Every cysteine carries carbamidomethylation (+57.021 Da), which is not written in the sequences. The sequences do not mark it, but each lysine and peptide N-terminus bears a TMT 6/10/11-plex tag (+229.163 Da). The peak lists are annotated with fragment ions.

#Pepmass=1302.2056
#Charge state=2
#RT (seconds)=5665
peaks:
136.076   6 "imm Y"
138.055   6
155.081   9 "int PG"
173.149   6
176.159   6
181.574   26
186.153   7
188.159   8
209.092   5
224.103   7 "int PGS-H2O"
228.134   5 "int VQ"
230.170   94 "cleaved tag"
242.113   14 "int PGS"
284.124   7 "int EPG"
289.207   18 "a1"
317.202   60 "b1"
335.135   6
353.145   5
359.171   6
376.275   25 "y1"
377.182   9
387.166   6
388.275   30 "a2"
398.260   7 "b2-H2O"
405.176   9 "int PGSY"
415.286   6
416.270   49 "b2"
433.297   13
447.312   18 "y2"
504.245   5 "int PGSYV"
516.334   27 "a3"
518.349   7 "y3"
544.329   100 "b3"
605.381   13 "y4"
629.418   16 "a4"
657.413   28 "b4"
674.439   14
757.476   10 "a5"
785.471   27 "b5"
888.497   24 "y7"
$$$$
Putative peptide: SVQLQPGSYVAAGVEPGESAAK - probable
Formula: C109[13C]8H189N27[15N]2O37
Calculated monoisotopic mass: 2602.4008 Da
Intensity explained: 83%
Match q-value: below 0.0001
Protein's organism: Mus musculus
Order not fixed by the main ion series: P6-E15, P16-E18

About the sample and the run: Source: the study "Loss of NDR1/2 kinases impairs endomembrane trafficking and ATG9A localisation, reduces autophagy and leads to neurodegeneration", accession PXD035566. The sample material stems from Mus musculus. Recorded for this sample: strain: C57BL/6J background; material: hippocampus; time: postnatal day 20; extract: total proteome (phospho-enrichment flow-through), high-pH reversed-phase fraction; tmt mix: 5 control and 5 Ndr1/2 double knockout hippocampi; fraction: high-pH fraction 4. The proteins were cleaved with trypsin. Acquisition details: instrument Orbitrap Eclipse, fragmentation HCD.